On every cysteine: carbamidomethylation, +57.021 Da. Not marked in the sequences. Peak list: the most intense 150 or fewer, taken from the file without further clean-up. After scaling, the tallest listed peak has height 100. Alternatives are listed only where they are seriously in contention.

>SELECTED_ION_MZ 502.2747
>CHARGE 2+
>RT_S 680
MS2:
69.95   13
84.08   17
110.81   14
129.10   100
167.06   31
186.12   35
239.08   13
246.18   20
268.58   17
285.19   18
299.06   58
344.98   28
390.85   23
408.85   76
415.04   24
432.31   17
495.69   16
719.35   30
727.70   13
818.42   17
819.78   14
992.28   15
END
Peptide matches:
1) GKVTEQDVK (strong, 90%)
PTMs: none | Monoisotopic mass: 1002.5346 Da | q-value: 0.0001 | Neutral mass: 1002.535 Da
Fragment assignments: 84.08 = imm K-NH3, 129.10 = y1-H2O, 186.12 = b2, 246.18 = y2, 285.19 = b3, 719.35 = y6, 818.42 = y7

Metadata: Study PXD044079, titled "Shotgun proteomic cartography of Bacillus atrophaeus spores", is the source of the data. This sample is of Bacillus atrophaeus ATCC 9372 origin. Recorded for this sample: strain: ATCC 9372; material: spores; extract: SDS-PAGE single band, trypsin digest. Enzyme used for proteolysis: trypsin. MS used: Q Exactive HF.